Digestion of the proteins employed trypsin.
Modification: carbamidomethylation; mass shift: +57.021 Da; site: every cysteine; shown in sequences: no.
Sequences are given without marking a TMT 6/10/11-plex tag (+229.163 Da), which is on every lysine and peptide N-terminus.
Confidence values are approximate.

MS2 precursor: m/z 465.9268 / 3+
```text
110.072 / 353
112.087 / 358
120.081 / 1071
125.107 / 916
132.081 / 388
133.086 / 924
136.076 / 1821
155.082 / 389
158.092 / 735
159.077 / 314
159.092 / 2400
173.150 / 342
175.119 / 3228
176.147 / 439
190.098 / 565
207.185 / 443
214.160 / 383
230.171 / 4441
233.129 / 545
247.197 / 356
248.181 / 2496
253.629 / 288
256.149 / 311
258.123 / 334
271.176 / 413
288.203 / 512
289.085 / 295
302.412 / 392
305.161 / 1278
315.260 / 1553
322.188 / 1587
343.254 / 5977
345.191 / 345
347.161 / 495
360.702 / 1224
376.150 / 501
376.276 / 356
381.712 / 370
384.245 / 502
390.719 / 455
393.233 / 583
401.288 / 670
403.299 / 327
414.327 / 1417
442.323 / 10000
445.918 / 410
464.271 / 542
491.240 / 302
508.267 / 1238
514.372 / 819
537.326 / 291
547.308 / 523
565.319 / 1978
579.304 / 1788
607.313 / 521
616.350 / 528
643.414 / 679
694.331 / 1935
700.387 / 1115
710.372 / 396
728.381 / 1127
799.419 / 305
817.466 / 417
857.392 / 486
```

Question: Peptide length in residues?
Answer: The peptide has 9 residues.

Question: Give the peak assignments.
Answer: y1 at 175.119, y2 at 322.188, y3 at 508.267, y4 at 579.304, y5 at 694.331, y6 at 857.392, b1 at 343.254, b2 at 442.323, b5 at 817.466, y1-NH3 at 158.092, y2-NH3 at 305.161, y3-NH3 at 491.240, a1 at 315.260, a2 at 414.327, AW internal at 258.123, PYD internal at 376.150, immonium R-NH3 at 112.087, immonium F at 120.081, immonium Y at 136.076, immonium W at 159.092, intact tag at 230.171

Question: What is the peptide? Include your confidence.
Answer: LVPYDAWFR - 0.99

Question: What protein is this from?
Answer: Phycobilisome 7.8 kDa linker polypeptide, allophycocyanin-associated, core (apcC, P06114, Synechococcus sp.), residues 30 to 38.

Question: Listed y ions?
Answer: y1, y2, y3, y4, y5 and y6.

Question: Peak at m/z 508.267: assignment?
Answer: Identity of m/z 508.267: y3 - the last 3 residues (WFR), charge 1+.

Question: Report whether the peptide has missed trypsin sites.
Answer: Zero.